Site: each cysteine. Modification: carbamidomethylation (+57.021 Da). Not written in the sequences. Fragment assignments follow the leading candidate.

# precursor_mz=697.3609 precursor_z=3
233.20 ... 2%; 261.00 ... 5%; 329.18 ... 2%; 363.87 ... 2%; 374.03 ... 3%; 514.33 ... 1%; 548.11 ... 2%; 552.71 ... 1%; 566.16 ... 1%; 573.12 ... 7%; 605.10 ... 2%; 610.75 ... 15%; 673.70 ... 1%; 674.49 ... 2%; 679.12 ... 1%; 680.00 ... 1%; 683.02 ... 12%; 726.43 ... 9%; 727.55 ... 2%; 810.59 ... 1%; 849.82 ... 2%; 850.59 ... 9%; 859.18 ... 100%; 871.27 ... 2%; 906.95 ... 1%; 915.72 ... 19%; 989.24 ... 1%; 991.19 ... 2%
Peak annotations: 726.43: y6 | 363.87: y6++ | 859.18: y15++ | 573.12: y15+++ | 915.72: y16++ +I | 261.00: b2 +IF | 374.03: b3 +I | 683.02: b12++ | 850.59: y15-NH3++ | 610.75: y16+++ or y11++ | 727.55: y6 M+1
Likeliest peptide: IFIPDREPPNGQPDEPLR
Certainty: fairly confident
PTMs: none
Formula: C93H144N26O29
Monoisotopic mass: 2089.0593 Da
Intensity explained: 88%
Backbone bonds with an ion: 3 of 17
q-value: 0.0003
Order taken from the database: I1-F2, P4-Q12, P13-R18

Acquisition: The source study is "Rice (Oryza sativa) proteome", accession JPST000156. In terms of species, the sample is from Oryza sativa. The sample: material: undifferentiated cultured cells; extract: tryptic digest; fraction: IEF fraction 1. Proteolytic enzyme: trypsin. Tandem mass spectra were obtained on LTQ Orbitrap. Expect fragment mass errors of up to 0.5 m/z.